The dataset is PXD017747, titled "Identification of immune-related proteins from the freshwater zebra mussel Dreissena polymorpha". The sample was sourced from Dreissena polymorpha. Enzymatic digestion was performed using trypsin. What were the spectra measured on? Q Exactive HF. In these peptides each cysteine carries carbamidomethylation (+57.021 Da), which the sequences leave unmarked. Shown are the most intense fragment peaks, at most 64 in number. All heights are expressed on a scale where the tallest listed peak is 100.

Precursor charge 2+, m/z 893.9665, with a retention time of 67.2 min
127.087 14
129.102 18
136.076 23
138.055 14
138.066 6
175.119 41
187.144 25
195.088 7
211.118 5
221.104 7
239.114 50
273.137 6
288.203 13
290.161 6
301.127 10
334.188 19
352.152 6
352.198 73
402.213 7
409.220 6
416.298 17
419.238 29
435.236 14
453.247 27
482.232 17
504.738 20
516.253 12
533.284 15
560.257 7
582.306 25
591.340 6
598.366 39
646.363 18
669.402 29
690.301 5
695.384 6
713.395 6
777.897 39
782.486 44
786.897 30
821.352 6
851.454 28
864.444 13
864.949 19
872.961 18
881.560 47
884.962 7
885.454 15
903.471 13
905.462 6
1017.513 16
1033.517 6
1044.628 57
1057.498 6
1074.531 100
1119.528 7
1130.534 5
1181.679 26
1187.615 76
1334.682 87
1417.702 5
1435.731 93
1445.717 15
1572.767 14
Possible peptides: {"TIHTFLGNQELNPFR": "99%"}
Mass error: +1.2 ppm; Intensity explained: 61%; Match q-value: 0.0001; Precursor neutral mass: 1785.918 Da; Stretches of unproven order: T1-I2, Q9-E10, P13-F14
Assignments: 1074.531 = y9 | 1435.731 = y12 | 1334.682 = y11 | 1187.615 = y10 | 352.198 = b3 | 239.114 = internal-HT | 175.119 = y1 | 777.897 = y13-H2O²⁺ | 786.897 = y13²⁺ | 419.238 = y3 | 453.247 = b4 | 582.306 = b5-H2O | 187.144 = a2 | 334.188 = b3-H2O | 646.363 = y5 | 1017.513 = y8 | 885.454 = p-NH3²⁺ | 533.284 = y4 | 435.236 = b4-H2O | 1572.767 = y13 | 903.471 = y7 | 516.253 = y4-NH3 | 402.213 = y3-NH3 | 221.104 = internal-HT-H2O | 884.962 = p-H2O²⁺ | 1057.498 = y9-NH3 | 713.395 = b6 | 695.384 = b6-H2O | 211.118 = internal-HT-CO | 1417.702 = y12-H2O